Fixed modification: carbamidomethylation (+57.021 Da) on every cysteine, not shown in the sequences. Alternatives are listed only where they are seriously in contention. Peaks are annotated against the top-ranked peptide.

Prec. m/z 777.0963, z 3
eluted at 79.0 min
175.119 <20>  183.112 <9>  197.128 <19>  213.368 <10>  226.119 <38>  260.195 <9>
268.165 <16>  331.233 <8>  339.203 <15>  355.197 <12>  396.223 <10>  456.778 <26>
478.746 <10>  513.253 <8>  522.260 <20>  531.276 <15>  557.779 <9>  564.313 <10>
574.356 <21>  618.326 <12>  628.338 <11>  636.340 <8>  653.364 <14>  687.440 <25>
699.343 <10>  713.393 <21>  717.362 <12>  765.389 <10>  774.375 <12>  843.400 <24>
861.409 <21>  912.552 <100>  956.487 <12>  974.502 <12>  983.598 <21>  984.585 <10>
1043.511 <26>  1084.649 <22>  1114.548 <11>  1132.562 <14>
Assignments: 197.128 -> internal-PV | 226.119 -> internal-PQ | 260.195 -> y2 | 331.233 -> y3 | 339.203 -> internal-PQL | 355.197 -> b4 | 396.223 -> internal-PQLG | 456.778 -> y9++ | 574.356 -> y6 | 687.440 -> y7 | 699.343 -> b7-H2O | 717.362 -> b7 | 774.375 -> b8 | 843.400 -> b9-H2O | 861.409 -> b9 | 912.552 -> y9 | 956.487 -> b10-H2O | 974.502 -> b10 | 983.598 -> y10 | 1043.511 -> b11-H2O | 1114.548 -> b12-H2O | 1132.562 -> b12
Candidate: TPVGSFQGSLSALTAPQLGSVAIK, probability 0.98
Modified residues: none | Precursor error: -0.8 ppm | Bond coverage: 12 of 23 | Measured neutral mass: 2328.267 Da | Order taken from the database: T1-G4, S5-Q7, S11-A12, L13-T14, P16-Q17, G19-V21, I23-K24

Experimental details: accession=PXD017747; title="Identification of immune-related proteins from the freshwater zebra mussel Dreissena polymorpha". The analysed material came from Dreissena polymorpha. Hemolymph centrifuged into hemocytes (Tri-reagent extraction) and plasma (acetone precipitation); short SDS-PAGE migration, single band, trypsin digestion; nanoLC C18 90 min gradient, Q Exactive HF data-dependent Top20, spectral counting. Digested with trypsin. The mass spectrometer was Q Exactive HF.